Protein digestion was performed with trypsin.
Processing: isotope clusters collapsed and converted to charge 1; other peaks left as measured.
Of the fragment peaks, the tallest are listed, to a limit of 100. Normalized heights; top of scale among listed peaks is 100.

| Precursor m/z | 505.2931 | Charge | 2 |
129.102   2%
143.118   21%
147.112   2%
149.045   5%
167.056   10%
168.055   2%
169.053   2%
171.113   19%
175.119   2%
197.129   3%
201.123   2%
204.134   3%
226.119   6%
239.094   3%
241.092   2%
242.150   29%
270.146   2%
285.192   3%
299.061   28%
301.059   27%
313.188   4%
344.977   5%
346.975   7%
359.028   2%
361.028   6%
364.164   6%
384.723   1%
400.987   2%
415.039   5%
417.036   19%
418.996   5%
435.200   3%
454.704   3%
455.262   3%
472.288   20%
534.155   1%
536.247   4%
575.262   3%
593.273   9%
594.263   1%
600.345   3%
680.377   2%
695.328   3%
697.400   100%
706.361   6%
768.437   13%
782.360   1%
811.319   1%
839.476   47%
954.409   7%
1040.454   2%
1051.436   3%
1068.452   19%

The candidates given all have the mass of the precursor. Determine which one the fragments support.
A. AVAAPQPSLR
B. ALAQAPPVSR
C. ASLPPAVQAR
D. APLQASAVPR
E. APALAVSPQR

The answer is AVAAPQPSLR, option A. The number of matched b and y ions is 10 for A, 2 for B, 1 for C, 2 for D and 1 for E.

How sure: 0.99
Interpreted peaks:
697.40	y(6)
839.48	y(8)
242.15	b(3)
143.12	a(2)
472.29	y(4)
171.11	b(2)
768.44	y(7)
226.12	internal-PQ
313.19	b(4)
600.35	y(5)
455.26	y(4)-NH3
285.19	a(4)
175.12	y(1)
680.38	y(6)-NH3
201.12	internal-SL
384.72	y(7)^2